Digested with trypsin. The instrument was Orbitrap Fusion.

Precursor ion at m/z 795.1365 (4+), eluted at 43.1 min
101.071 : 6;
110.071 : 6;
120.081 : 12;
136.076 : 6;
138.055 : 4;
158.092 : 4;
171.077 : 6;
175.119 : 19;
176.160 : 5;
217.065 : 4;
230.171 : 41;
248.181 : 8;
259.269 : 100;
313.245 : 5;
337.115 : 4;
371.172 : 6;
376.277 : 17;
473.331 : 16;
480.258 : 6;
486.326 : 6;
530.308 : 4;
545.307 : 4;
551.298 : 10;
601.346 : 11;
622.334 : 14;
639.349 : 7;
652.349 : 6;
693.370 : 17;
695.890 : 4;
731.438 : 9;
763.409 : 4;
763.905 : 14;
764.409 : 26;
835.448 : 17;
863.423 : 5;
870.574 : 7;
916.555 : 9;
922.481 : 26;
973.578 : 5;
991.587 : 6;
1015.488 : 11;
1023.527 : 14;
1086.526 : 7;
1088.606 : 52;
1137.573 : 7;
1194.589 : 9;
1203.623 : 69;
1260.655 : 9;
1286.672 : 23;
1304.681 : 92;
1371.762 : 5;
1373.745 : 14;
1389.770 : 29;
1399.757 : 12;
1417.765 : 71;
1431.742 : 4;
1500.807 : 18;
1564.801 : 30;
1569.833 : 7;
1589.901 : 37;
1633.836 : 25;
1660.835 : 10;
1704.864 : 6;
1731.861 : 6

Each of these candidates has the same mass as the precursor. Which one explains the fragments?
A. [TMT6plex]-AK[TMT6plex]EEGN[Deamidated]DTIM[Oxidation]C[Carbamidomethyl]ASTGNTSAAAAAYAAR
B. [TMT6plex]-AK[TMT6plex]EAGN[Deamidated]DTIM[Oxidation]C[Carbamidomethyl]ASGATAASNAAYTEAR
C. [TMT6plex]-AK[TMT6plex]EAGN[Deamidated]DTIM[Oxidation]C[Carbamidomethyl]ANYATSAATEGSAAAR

A fits best. Series b and y, matched ions: 18 for A, 1 for B and 1 for C.

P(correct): 98%
Peaks accounted for:
imm Y 136.076
y1-NH3 158.092
y1 175.119
whole tag 230.171
y4 480.258
y5 551.298
y6 622.334
y7 693.370
y8 764.409
y9 835.448
b4 916.555
y10 922.481
b5 973.578
y11 1023.527
b6 1088.606
y12 1137.573
y13 1194.589
b7 1203.623
b8-H2O 1286.672
b8 1304.681
a9 1389.770
b9-H2O 1399.757
b9 1417.765
b10-CH4SO 1500.807
b10 1564.801
b11-CH4SO 1660.835
b12-CH4SO 1731.861